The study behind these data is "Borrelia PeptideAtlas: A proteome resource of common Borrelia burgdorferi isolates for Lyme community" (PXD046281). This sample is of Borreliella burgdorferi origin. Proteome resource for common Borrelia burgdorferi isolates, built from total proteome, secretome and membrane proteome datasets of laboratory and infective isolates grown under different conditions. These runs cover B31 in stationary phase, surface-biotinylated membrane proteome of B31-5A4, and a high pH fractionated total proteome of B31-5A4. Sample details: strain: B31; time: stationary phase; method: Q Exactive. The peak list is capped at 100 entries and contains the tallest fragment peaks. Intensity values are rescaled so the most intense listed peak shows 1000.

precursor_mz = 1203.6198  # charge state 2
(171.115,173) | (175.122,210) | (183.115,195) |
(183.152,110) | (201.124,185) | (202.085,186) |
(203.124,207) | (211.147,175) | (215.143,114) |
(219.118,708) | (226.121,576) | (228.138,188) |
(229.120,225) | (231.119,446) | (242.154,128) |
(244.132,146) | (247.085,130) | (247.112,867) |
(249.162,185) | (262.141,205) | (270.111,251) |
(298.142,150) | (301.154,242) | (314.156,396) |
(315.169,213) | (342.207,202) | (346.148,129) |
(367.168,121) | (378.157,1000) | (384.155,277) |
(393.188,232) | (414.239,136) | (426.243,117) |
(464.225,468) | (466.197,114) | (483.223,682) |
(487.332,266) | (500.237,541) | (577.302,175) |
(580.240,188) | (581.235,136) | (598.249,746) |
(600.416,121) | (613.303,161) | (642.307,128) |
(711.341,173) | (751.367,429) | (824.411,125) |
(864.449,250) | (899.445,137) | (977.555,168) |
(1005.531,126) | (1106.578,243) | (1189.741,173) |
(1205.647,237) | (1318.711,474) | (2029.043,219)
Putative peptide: M[Oxidation]VMPGDNVDIIVELISSIAMDK [60%] / MVM[Oxidation]PGDNVDIIVELISSIAMDK [40%]
Precursor neutral mass: 2405.225 Da
Assigned peaks for the first candidate: 378.157 b3 | 247.112 b2 | 598.249 internal-PGDNVD | 219.118 a2 | 483.223 internal-PGDNV | 1318.711 y12 | 464.225 y4 | 751.367 y7 | 314.156 b3-CH4SO | 384.155 internal-PGDN | 270.111 internal-PGD | 864.449 y8 | 1106.578 y10 | 1205.647 y11 | 393.188 y3 | 2029.043 y19 | 262.141 y2 | 342.207 internal-DII | 183.115 b2-CH4SO | 577.302 y5 | 244.132 y2-H2O